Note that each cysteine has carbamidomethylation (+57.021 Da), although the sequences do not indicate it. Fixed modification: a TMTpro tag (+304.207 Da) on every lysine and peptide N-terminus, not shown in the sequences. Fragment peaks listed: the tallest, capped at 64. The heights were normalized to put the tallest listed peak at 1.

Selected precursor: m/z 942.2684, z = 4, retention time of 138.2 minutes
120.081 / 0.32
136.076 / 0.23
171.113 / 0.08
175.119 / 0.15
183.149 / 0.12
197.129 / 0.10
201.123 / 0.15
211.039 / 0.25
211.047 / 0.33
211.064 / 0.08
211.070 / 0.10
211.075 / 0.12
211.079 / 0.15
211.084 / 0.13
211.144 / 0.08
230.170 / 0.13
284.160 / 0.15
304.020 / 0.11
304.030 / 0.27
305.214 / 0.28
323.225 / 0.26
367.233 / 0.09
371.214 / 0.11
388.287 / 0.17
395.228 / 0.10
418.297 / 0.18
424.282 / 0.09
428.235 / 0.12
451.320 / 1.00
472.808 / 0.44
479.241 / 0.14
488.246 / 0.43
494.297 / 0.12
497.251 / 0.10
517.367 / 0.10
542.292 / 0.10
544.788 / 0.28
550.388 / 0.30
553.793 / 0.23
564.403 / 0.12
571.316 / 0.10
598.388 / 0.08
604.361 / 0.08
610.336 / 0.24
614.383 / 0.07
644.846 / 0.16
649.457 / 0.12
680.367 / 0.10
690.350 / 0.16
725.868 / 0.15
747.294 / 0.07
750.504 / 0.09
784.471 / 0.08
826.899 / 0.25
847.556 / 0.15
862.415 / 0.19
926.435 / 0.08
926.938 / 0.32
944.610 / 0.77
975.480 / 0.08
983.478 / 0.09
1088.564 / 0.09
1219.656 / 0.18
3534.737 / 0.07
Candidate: EHTFSSLLCASDAELSETLSLLLPPTVVK
Certainty: confident
PTMs: only the fixed ones; Calculated mass: 3765.0407 Da; Intensity explained: 61%; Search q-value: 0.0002; Measured neutral mass: 3765.044 Da; Order taken from the database: E1-H2, T3-S6, S11-D12, S16-L23
Fragment annotation: 451.320 = y1, 944.610 = y6, 472.808 = y6^2, 488.246 = b6-H2O^2, 926.938 = b14^2, 120.081 = Imm-F, 550.388 = y2, 305.214 = intact tag, 544.788 = b7-H2O^2, 826.899 = b12^2, 610.336 = b8^2, 553.793 = b7^2, 862.415 = b13^2, 1219.656 = b8, 690.350 = b9^2, 847.556 = y5, 725.868 = b10^2, 201.123 = int. SL, 494.297 = int. PPTVV, 649.457 = y3, 183.149 = int. LP-CO, 571.316 = b2, 497.251 = b6^2, 395.228 = int. PPTV, 750.504 = y4, 1088.564 = b7-H2O, 424.282 = y5^2, 983.478 = b15^2, 211.144 = int. LP, 975.480 = b6-H2O

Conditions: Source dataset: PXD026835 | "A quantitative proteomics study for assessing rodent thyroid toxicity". Biological source: Rattus norvegicus. Sample conditions: strain: Wistar (RjHan:WI), male; material: liver; fraction: 2. Digest: trypsin. Acquisition: HCD on Q Exactive HF.